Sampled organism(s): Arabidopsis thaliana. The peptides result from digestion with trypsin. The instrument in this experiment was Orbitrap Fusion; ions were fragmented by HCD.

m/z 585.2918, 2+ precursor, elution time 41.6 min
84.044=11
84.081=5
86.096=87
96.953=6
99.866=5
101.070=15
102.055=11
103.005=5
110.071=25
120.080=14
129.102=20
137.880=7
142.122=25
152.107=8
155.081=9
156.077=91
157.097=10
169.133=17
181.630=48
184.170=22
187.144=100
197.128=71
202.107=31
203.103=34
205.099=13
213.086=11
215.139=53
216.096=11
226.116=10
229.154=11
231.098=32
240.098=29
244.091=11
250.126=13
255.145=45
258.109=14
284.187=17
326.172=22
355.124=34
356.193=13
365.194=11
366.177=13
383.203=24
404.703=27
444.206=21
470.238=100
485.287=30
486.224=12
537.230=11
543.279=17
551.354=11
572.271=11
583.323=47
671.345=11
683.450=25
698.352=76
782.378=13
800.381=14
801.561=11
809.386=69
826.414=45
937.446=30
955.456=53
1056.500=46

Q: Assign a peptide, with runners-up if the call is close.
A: ITEQDLSQVH [confident]

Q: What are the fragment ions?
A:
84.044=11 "imm E-H2O"
84.081=5 "?"
86.096=87 "imm L/I"
96.953=6 "?"
99.866=5 "?"
101.070=15 "imm Q"
102.055=11 "imm E"
103.005=5 "?"
110.071=25 "imm H"
120.080=14 "?"
129.102=20 "?"
137.880=7 "?"
142.122=25 "?"
152.107=8 "?"
155.081=9 "?"
156.077=91 "y1+"
157.097=10 "?"
169.133=17 "?"
181.630=48 "?"
184.170=22 "?"
187.144=100 "a2+"
197.128=71 "b2-H2O+"
202.107=31 "?"
203.103=34 "internal-TE-CO"
205.099=13 "?"
213.086=11 "internal-TE-H2O"
215.139=53 "b2+"
216.096=11 "?"
226.116=10 "?"
229.154=11 "?"
231.098=32 "internal-TE"
240.098=29 "internal-EQ-H2O"
244.091=11 "internal-QD"
250.126=13 "?"
255.145=45 "y2+"
258.109=14 "internal-EQ"
284.187=17 "?"
326.172=22 "b3-H2O+"
355.124=34 "?"
356.193=13 "?"
365.194=11 "y3-H2O+"
366.177=13 "y3-NH3+"
383.203=24 "y3+"
404.703=27 "y7-H2O++"
444.206=21 "?"
470.238=100 "y4+"
485.287=30 "?"
486.224=12 "internal-EQDL"
537.230=11 "?"
543.279=17 "?"
551.354=11 "?"
572.271=11 "?"
583.323=47 "y5+"
671.345=11 "?"
683.450=25 "?"
698.352=76 "y6+"
782.378=13 "?"
800.381=14 "?"
801.561=11 "?"
809.386=69 "y7-NH3+"
826.414=45 "y7+"
937.446=30 "y8-H2O+"
955.456=53 "y8+"
1056.500=46 "y9+"

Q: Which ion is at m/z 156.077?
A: m/z 156.077 is due to y1+, that is, the last residue (H), charge 1+.

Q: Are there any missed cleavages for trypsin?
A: Zero missed sites.

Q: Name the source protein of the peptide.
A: Cytochrome P450 71B7 (CYP71B7, Q96514), residues 347 to 356; the same sequence is also encoded elsewhere (other genes: 1).

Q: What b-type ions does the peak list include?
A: b2.